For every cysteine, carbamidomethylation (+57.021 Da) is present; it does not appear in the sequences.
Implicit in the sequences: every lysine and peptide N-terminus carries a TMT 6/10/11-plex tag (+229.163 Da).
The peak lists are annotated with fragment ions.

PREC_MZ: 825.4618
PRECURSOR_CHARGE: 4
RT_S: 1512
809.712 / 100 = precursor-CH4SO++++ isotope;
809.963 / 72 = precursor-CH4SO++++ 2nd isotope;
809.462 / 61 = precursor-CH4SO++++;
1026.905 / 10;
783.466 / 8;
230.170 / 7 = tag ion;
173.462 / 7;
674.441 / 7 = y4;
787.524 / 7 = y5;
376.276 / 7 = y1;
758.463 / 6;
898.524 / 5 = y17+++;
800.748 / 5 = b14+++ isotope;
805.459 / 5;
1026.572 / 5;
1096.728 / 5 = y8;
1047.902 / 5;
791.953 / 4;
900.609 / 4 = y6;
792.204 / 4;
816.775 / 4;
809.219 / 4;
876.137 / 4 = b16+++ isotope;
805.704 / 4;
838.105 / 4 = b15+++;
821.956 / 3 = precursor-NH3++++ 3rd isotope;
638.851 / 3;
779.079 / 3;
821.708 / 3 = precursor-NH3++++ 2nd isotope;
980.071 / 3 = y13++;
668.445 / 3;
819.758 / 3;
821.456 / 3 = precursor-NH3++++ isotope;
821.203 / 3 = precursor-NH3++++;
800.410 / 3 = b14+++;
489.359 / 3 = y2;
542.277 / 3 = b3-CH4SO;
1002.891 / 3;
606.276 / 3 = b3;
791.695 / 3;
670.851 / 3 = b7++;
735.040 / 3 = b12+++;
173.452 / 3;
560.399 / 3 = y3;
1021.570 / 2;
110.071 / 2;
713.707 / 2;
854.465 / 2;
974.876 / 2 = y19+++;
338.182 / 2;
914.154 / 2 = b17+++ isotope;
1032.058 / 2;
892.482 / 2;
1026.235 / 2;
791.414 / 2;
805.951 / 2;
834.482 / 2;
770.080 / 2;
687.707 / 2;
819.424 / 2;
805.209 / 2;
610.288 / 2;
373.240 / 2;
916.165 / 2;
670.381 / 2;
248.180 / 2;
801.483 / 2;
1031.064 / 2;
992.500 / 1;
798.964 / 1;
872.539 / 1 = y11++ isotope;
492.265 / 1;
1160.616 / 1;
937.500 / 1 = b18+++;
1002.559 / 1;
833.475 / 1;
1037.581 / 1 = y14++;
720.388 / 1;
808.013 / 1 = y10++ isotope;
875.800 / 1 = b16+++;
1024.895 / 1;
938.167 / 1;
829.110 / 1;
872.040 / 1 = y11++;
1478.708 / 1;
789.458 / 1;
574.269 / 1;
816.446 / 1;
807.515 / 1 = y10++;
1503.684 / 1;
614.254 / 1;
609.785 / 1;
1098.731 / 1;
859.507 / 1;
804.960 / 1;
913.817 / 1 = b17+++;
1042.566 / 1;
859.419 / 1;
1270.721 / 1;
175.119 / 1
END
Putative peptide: M[+15.9949]NDYVKDSEECKPVIINALK
Reliability: 90%
Could also be: n/a
Modifications: oxidation on M1; Elemental formula: C134[13C]16H248N30[15N]4O43S2; Precursor mass error: +1.7 ppm; Explained intensity: 68%; Bonds covered: 13 of 19; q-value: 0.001; Precursor neutral mass: 3297.818 Da; Residues the ladder does not order: N2-D3, Y4-K6, S8-E9, C11-K12, P13-V14

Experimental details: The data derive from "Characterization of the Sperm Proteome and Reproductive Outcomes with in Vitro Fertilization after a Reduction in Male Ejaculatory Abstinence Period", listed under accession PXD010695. Sample species: Homo sapiens. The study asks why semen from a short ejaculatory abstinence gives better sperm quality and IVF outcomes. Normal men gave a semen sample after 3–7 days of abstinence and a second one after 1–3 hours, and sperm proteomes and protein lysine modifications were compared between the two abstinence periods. Cleaved with trypsin. Run on Orbitrap Fusion, fragmented with HCD.